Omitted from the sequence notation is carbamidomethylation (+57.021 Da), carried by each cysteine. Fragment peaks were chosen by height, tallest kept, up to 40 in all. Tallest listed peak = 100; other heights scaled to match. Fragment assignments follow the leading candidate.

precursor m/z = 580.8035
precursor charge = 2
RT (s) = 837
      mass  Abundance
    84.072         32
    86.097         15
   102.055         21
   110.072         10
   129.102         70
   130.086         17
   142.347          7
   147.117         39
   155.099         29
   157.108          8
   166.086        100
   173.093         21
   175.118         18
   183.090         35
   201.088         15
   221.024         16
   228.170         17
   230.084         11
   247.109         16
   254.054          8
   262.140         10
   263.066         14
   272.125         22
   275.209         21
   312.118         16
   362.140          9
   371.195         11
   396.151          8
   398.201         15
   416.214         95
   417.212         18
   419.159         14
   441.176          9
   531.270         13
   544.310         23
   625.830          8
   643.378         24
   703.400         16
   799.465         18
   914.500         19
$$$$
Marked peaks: {"262.14": "y2 +DK", "416.21": "y4 +PG", "544.31": "y5 +K", "643.38": "y6 +V", "799.47": "y8 +GV", "914.50": "y9 +D", "531.27": "y10 2+ +M(ox)", "247.11": "b2 +VM(ox)", "362.14": "b3 +D", "419.16": "b4 +G", "129.10": "y1-H2O", "130.09": "y1-NH3", "398.20": "y4-H2O", "272.13": "int DGV", "371.20": "int DGVV"}
Interpretation: VM(ox)DGVVKPGDK
How sure: near certain
Mods: oxidation on M2; Molecular formula: C49H85N13O17S; Monoisotopic mass: 1159.5907 Da; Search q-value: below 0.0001; Protein match: Elongation factor 4 (lepA, Q04KB7); Species: Streptococcus pneumoniae; Precursor neutral mass: 1159.592 Da; Order not shown by the fragments: P8-G9, D10-K11

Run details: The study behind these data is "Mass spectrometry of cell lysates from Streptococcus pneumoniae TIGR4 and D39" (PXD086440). Species listed for the study: Streptococcus pneumoniae TIGR4 and Streptococcus pneumoniae D39. Conditions of this sample: strain: TIGR4; genotype: wild type; material: cell lysate; extract: size-exclusion fractions 4-5, >10 kDa, SDS-PAGE band. Cleavage enzyme: trypsin. The mass spectrometer used for acquisition was Q Exactive HF.